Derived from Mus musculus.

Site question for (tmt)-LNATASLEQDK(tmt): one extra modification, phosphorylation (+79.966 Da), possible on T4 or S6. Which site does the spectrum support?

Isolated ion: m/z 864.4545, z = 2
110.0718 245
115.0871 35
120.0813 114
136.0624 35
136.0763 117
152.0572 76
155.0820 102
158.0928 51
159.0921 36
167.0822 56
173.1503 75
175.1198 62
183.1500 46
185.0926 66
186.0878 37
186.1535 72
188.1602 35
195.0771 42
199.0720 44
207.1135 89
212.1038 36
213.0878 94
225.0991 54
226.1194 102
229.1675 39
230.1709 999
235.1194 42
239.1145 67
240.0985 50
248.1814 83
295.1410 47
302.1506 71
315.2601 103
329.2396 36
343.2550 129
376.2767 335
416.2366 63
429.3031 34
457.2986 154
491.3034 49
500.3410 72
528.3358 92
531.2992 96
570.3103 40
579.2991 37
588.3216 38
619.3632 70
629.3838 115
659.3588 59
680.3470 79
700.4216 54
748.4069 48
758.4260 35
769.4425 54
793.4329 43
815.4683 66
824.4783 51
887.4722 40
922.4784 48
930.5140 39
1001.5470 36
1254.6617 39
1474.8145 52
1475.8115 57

The fragment evidence, b4 at 629.3838 and b5 at 700.4216, agrees with S6 but not with T4. The modified residue is S6: (tmt)-LNATAS(ph)LEQDK(tmt).

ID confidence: very high
Ion assignments: {"y1": 376.2767, "y2": 491.3034, "y3": 619.3632, "y4": 748.4069, "b1": 343.2550, "b2": 457.2986, "b3": 528.3358, "b4": 629.3838, "b5": 700.4216, "y6-H3PO4": 930.5140, "y7-H3PO4": 1001.5470, "b6-H3PO4": 769.4425, "b10-H3PO4": 1254.6617, "a1": 315.2601, "a2": 429.3031, "a3": 500.3410, "parent-H3PO4^2": 815.4683, "whole tag": 230.1709}